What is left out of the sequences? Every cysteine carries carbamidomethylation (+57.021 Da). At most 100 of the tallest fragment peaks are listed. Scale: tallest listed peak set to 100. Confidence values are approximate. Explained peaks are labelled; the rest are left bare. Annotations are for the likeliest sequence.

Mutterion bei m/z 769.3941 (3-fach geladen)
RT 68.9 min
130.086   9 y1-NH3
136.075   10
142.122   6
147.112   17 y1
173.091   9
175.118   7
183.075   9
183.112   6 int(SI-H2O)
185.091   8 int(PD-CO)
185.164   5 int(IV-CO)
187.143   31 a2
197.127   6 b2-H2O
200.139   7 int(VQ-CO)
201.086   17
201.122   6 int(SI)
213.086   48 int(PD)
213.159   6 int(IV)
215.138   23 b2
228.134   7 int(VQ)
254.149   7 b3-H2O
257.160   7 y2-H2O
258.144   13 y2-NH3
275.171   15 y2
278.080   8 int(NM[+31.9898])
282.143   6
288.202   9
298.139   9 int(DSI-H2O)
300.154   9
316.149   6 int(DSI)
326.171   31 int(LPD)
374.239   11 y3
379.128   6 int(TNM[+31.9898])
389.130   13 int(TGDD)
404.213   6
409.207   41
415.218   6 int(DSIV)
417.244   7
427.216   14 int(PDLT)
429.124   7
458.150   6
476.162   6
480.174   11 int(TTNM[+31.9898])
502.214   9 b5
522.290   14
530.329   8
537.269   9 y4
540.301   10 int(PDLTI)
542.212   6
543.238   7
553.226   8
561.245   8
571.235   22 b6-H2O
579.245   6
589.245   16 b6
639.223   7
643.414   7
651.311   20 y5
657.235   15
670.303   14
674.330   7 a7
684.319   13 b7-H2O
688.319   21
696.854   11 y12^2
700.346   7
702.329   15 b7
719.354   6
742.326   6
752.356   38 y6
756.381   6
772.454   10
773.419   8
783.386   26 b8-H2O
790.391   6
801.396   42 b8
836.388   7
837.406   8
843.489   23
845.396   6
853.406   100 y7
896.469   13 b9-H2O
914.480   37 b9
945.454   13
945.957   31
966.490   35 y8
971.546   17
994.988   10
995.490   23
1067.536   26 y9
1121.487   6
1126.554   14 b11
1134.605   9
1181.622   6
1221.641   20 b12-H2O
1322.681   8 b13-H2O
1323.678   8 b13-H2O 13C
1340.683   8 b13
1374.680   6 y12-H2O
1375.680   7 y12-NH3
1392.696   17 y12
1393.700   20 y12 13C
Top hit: ITGDDSIVLPDLTITTNM[+31.9898]VQK
Estimated confidence: probable
Mods: dioxidation on M18
Precursor mass error: -5.1 ppm
Source protein: Methanogen extracellular protein (TIGR04279 family) (MMP0369, Q6M0A2)
Position in protein: 347-367
Taxon: Methanococcus maripaludis

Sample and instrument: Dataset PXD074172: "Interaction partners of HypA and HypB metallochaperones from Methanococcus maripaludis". The sample derives from Methanococcus maripaludis. Sample conditions: material: Strep-Tactin affinity-purified protein complexes. Proteins were digested with trypsin. Spectra from Orbitrap Fusion Lumos.